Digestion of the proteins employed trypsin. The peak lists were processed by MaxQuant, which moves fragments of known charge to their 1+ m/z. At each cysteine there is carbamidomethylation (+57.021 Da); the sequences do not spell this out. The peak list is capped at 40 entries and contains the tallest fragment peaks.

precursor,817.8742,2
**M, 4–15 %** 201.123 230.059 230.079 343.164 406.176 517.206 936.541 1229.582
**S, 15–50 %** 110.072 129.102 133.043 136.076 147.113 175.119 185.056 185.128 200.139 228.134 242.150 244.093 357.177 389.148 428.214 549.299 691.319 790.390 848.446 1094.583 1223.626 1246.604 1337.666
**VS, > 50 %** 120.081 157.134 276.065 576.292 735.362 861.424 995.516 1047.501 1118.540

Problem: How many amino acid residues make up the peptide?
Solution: The peptide has 14 residues.

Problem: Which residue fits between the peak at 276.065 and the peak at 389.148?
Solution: Gap: 113.083 | Match: leucine or isoleucine (L/I) | Residue mass: 113.084

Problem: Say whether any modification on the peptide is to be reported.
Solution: No, none.

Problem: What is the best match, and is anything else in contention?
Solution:
* CDLQAWAVDMAQAR (prob. 0.99)

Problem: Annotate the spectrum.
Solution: 276.065 -> b2, 1047.501 -> y9, 861.424 -> y8, 1118.540 -> y10, 576.292 -> y5, 389.148 -> b3, 175.119 -> y1, 790.390 -> y7, 691.319 -> y6, 1246.604 -> y11, 357.177 -> DLQ internal, 428.214 -> DLQA internal, 242.150 -> LQ internal, 133.043 -> a1, 1229.582 -> y11-NH3, 517.206 -> b4